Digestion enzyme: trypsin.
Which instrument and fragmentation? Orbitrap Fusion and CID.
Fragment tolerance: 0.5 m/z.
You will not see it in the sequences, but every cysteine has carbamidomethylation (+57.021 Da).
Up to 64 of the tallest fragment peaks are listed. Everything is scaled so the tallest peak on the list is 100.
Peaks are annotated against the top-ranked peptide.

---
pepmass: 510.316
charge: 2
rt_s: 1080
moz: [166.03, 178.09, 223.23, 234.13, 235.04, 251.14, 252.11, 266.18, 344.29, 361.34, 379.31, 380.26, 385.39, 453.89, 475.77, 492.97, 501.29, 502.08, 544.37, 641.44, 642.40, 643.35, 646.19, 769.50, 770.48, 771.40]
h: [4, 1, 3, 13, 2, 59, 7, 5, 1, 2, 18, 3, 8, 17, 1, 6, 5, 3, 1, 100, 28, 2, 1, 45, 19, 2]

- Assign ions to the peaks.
  y_6 at 641.44; y_7 +K at 769.50; y_7++ at 385.39; y_8++ +H at 453.89; b_2 +IH at 251.14; b_3 +K at 379.31; b_2-NH3 at 234.13; a_2 at 223.23; precursor-H2O++ at 501.29; b_3 isotope at 380.26; y_6 isotope at 642.40; y_7 isotope at 770.48

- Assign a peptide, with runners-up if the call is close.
  IHKPAVQAR
Confidence in the match: very high, 99%

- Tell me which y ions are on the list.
  y6, y7 and y8.